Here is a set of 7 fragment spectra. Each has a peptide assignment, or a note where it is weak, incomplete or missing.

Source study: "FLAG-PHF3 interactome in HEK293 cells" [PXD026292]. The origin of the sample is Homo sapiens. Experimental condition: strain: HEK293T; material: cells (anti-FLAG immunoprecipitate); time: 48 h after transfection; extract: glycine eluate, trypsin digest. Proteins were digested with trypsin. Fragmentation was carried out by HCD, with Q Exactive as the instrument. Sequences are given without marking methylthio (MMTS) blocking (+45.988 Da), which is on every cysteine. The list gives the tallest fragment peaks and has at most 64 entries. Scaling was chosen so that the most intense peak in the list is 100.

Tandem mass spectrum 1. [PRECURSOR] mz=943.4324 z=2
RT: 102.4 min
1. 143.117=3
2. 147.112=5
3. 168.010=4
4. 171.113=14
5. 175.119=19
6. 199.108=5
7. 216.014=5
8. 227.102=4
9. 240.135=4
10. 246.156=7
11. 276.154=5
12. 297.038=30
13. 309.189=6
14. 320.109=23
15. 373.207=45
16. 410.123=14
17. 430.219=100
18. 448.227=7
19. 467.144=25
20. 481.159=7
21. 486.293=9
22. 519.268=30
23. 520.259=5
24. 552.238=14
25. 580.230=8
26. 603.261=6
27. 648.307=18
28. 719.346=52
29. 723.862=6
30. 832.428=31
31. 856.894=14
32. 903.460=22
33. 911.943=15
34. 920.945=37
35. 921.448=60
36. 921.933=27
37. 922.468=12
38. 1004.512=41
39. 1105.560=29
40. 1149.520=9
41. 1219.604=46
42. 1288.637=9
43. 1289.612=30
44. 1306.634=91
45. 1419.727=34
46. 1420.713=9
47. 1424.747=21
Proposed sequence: AVCM[Oxidation]LSNTTAIAEAW[Oxidation]AR 90%
Matched peaks: {"143.117": "a2", "171.113": "b2", "175.119": "y1", "246.156": "y2", "297.038": "int CM[Oxidation]", "320.109": "b3", "410.123": "int CM[Oxidation]L", "430.219": "y3-H2O", "448.227": "y3", "467.144": "b4", "519.268": "y4", "580.230": "b5", "603.261": "b6-CH4SO", "648.307": "y5", "719.346": "y6", "832.428": "y7", "903.460": "y8", "1004.512": "y9", "1105.560": "y10", "1219.604": "y11", "1288.637": "y12-H2O", "1289.612": "y12-NH3", "1306.634": "y12", "1419.727": "y13"}

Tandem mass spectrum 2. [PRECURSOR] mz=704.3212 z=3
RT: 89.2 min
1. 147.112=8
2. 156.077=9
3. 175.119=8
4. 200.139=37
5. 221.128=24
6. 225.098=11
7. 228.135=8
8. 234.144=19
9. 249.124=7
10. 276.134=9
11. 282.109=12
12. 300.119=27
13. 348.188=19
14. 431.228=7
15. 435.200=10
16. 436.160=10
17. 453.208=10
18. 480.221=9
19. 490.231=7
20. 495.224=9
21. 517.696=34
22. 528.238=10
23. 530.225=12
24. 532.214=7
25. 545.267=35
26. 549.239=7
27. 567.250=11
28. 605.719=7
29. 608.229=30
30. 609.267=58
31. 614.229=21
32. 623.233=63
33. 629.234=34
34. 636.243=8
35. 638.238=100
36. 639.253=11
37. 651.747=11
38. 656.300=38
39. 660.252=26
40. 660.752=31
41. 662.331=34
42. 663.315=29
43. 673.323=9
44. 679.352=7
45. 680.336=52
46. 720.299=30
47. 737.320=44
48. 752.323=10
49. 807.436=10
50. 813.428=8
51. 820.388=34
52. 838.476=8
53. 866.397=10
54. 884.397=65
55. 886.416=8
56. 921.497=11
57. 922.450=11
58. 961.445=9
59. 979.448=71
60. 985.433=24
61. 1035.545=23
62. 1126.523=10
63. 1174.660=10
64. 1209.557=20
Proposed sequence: NLN[Deamidated]HSLPSDFTFQNM[Oxidation]NSK 70% or N[Deamidated]LNHSLPSDFTFQNM[Oxidation]NSK 25%
Matched peaks (first sequence): {"147.112": "y1", "200.139": "a2", "221.128": "int FT-CO", "225.098": "int HS", "228.135": "b2", "234.144": "y2", "249.124": "int FT", "276.134": "int FQ", "282.109": "int PSD-H2O", "300.119": "int PSD", "348.188": "y3", "431.228": "y4-CH4SO", "453.208": "int LN[Deamidated]HS", "480.221": "b4", "490.231": "b9++", "495.224": "y4", "545.267": "y5-CH4SO", "549.239": "b5-H2O", "567.250": "b5", "609.267": "y5", "662.331": "b6-H2O", "663.315": "b6-NH3", "673.323": "y6-CH4SO", "680.336": "b6", "720.299": "y6-NH3", "737.320": "y6", "866.397": "y7-H2O", "884.397": "y7", "961.445": "b9-H2O", "979.448": "b9", "985.433": "y8", "1126.523": "b10", "1209.557": "b11-H2O"}

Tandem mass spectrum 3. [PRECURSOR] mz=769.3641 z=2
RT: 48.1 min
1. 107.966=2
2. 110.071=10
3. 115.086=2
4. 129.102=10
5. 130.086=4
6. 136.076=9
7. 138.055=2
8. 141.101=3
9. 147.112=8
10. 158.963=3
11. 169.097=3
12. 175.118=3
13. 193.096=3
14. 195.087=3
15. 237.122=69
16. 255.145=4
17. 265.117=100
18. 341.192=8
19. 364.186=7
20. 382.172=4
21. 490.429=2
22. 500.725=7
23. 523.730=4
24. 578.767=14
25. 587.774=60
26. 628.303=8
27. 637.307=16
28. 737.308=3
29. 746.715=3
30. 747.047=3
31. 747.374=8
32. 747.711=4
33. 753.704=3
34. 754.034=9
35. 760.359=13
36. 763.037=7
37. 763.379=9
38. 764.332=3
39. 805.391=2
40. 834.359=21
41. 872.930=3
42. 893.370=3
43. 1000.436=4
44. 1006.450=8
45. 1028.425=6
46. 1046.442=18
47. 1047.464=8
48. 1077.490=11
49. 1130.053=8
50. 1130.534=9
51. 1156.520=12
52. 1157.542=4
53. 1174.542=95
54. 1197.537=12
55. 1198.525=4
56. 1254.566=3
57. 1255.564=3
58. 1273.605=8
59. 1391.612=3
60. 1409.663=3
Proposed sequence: TYVPALEQSADGHK plus a sodium ion in place of a proton (+21.982 Da), site not determined 90%
Matched peaks: {"110.071": "immonium H", "129.102": "y1-H2O", "130.086": "y1-NH3", "136.076": "immonium Y", "141.101": "int PA-CO", "147.112": "y1", "169.097": "int PA", "195.087": "int GH", "237.122": "a2", "265.117": "b2", "341.192": "y3", "364.186": "b3", "578.767": "y11-H2O++", "587.774": "y11++", "628.303": "y12-H2O++", "637.307": "y12++", "760.359": "prec-H2O++", "764.332": "y7", "893.370": "y8", "1006.450": "y9", "1077.490": "y10", "1156.520": "y11-H2O", "1174.542": "y11", "1197.537": "b11", "1254.566": "b12", "1255.564": "b12 iso1", "1273.605": "y12", "1391.612": "b13"}

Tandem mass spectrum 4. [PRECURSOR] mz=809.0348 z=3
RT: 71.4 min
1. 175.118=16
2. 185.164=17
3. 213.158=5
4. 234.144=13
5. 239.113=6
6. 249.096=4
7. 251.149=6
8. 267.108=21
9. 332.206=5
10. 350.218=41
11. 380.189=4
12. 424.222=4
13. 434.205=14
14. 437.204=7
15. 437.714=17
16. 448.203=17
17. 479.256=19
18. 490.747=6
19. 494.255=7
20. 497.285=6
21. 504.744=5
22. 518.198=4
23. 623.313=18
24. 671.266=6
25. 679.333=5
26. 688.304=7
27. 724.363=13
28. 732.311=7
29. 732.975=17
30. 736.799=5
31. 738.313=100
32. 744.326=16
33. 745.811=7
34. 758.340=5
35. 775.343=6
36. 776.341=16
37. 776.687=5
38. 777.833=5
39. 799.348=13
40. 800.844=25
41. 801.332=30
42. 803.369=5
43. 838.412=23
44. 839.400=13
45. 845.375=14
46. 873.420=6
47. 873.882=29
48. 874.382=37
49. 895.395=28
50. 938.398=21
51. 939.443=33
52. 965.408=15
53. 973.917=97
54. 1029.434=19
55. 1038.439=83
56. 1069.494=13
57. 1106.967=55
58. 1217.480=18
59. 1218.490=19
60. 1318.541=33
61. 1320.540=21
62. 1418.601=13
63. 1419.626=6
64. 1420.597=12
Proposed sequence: not identified

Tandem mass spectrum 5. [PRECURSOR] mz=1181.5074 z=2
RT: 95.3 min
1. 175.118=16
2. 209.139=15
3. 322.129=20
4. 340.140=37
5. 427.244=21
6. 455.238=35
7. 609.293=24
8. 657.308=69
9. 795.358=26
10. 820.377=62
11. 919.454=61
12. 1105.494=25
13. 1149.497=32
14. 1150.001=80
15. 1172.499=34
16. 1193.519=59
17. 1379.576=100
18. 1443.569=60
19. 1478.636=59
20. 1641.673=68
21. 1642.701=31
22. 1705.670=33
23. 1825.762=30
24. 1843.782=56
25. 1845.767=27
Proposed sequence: AFVHW[Oxidation]YVGEGM[Oxidation]EEGEFSEAR 40%
Matched peaks: {"175.118": "y1", "340.140": "int HW[Oxidation]", "427.244": "a4", "455.238": "b4", "609.293": "y5", "657.308": "b5", "795.358": "y7", "820.377": "b6", "919.454": "b7", "1105.494": "b9", "1149.497": "prec-CH4SO++", "1150.001": "prec-CH4SO++ iso1", "1172.499": "prec-H2O++", "1443.569": "y13", "1478.636": "y14-CH4SO", "1705.670": "y15"}

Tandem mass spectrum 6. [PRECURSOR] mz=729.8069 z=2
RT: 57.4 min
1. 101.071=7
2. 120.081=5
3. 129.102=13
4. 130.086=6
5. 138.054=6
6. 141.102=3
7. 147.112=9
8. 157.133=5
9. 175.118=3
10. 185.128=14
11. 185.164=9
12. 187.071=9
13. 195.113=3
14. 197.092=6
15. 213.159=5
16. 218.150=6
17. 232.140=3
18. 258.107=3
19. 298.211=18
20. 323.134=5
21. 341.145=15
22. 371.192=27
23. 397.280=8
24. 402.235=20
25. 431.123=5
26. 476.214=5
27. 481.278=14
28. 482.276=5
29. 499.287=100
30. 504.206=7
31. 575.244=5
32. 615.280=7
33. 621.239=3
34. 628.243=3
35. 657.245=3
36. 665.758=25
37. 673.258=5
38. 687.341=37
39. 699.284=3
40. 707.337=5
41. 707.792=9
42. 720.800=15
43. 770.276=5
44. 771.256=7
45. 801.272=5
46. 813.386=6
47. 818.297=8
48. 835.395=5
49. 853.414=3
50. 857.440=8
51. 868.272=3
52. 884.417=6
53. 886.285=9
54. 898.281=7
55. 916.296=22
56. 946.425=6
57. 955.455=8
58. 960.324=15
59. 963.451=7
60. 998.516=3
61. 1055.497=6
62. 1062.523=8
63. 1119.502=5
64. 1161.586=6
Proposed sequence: no confident match

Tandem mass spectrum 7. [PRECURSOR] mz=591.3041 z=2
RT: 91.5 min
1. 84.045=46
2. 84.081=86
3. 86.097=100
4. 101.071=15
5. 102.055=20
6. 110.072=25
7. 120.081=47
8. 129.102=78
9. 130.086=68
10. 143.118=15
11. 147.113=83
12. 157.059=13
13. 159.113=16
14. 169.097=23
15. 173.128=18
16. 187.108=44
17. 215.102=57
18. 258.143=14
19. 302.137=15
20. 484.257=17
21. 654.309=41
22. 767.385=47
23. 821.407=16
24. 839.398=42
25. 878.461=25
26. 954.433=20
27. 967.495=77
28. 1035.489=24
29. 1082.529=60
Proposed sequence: VDSLLENLEK with a sodium ion in place of a proton (+21.982 Da); the site is not settled 90%
Matched peaks: {"84.045": "immonium E-H2O", "84.081": "immonium K-NH3", "86.097": "immonium L/I", "102.055": "immonium E", "129.102": "y1-H2O", "130.086": "y1-NH3", "147.113": "y1", "187.108": "a2", "215.102": "b2", "258.143": "y2-H2O", "302.137": "b3", "484.257": "y8++", "654.309": "y5", "767.385": "y6", "967.495": "y8", "1035.489": "b9", "1082.529": "y9"}